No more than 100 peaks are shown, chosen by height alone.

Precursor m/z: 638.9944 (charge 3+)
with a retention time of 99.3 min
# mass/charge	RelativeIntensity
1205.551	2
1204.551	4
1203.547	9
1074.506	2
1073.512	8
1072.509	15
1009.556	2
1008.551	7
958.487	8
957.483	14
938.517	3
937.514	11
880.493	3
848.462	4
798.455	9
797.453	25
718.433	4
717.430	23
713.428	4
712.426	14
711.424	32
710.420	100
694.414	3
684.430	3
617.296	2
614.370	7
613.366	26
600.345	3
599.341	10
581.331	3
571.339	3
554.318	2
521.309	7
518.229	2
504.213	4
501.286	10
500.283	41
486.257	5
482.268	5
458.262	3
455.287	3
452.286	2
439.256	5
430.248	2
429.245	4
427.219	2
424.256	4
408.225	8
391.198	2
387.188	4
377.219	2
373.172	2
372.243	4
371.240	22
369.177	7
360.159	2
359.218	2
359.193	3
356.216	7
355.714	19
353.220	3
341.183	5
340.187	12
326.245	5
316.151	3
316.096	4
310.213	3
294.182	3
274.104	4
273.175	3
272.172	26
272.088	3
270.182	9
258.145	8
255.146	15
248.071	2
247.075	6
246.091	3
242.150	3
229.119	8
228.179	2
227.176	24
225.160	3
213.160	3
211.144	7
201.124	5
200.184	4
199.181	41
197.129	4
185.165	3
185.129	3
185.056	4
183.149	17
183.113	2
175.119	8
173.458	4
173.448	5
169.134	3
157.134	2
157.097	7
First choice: LIVESGLMDC[Carbamidomethyl]SPIEVPR
ID confidence: high, 99%
Calculated monoisotopic mass: 1913.9591 Da | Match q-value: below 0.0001 | Order not fixed by the main ion series: S5-G6
Peaks accounted for: y6 at 710.420; y4 at 500.283; a2 at 199.181; y6 iso1 at 711.424; y5 at 613.366; y2 at 272.172; y7 at 797.453; b2 at 227.176; y3 at 371.240; y6²⁺ at 355.714; internal-PI-CO at 183.149; y2-NH3 at 255.146; y9 at 1072.509; y8 at 957.483; y6 iso2 at 712.426; internal-PIE at 340.187; y4 iso1 at 501.286; b6 at 599.341; y7 iso1 at 798.455; y10 at 1203.547; internal-SGL at 258.145; y9 iso1 at 1073.512; internal-VE at 229.119; y8 iso1 at 958.487; y1 at 175.119; y5 iso1 at 614.370; internal-PI at 211.144; y6²⁺ iso1 at 356.216; internal-MD at 247.075; y4-H2O at 482.268; internal-VE-CO at 201.124; internal-PIEV at 439.256; b3 at 326.245; y10 iso1 at 1204.551; internal-ESGL at 387.188; y6 iso3 at 713.428; a2 iso1 at 200.184; internal-ESG at 274.104; internal-VP at 197.129; y3 iso1 at 372.243; b6-H2O at 581.331; b7-H2O at 694.414; internal-VP-CO at 169.134; y2 iso1 at 273.175; internal-IV-CO at 185.165; internal-VES at 316.151; internal-IV at 213.160; b4 at 455.287; b6 iso1 at 600.345; internal-SPIE at 427.219; internal-VESG at 373.172; internal-LMD at 360.159; y10 iso2 at 1205.551; internal-C[Carbamidomethyl]S at 248.071; y9 iso2 at 1074.506; b2 iso1 at 228.179
Apparently also in the isolation window: GVLAGYPVINFK, charge 2, m/z 639.37; its peaks: b2 at 157.097; b3 at 270.182; y2 at 294.182; y3 at 408.225; y4 at 521.309; y6 at 717.430; y7 at 880.493; y8 at 937.514; y9 at 1008.551

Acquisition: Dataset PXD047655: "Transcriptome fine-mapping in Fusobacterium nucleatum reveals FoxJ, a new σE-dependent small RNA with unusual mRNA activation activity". Sample organism: Fusobacterium nucleatum subsp. nucleatum ATCC 23726. Enzyme used for proteolysis: trypsin. Instrument: Orbitrap Fusion, HCD.